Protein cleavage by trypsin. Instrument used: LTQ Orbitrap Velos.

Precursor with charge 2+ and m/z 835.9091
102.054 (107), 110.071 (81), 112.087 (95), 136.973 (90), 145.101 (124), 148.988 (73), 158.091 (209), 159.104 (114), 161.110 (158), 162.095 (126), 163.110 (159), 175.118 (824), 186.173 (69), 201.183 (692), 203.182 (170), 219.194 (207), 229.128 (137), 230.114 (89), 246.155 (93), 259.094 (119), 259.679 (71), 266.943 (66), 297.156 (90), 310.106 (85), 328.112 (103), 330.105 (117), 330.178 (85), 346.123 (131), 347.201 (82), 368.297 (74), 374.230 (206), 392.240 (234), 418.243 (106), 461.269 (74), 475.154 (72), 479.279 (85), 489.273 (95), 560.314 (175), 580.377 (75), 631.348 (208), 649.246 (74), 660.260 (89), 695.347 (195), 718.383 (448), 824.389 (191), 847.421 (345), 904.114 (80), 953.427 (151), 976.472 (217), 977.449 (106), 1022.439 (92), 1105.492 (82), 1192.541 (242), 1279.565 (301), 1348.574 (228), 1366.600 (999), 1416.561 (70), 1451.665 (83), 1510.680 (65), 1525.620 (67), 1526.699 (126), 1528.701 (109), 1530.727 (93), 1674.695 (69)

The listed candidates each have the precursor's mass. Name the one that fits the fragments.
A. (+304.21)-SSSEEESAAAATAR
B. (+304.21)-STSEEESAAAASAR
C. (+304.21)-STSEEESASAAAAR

Answer: A, (+304.21)-SSSEEESAAAATAR. Number of matched b and y ions: 18 for A, 4 for B and 4 for C.

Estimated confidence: 0.99
Peak labels: 175.118 (y1); 246.155 (y2); 347.201 (y3); 418.243 (y4); 489.273 (y5); 560.314 (y6); 631.348 (y7); 718.383 (y8); 847.421 (y9); 976.472 (y10); 1105.492 (y11); 1192.541 (y12); 1279.565 (y13); 392.240 (b1); 479.279 (b2); 695.347 (b4); 824.389 (b5); 953.427 (b6); 158.091 (y1-NH3); 229.128 (y2-NH3); 330.178 (y3-NH3); 461.269 (b2-H2O); 1022.439 (b7-H2O); 230.114 (internal SAA); 328.112 (internal SEE-H2O); 346.123 (internal SEE); 102.054 (imm(E)); 112.087 (imm(R-NH3))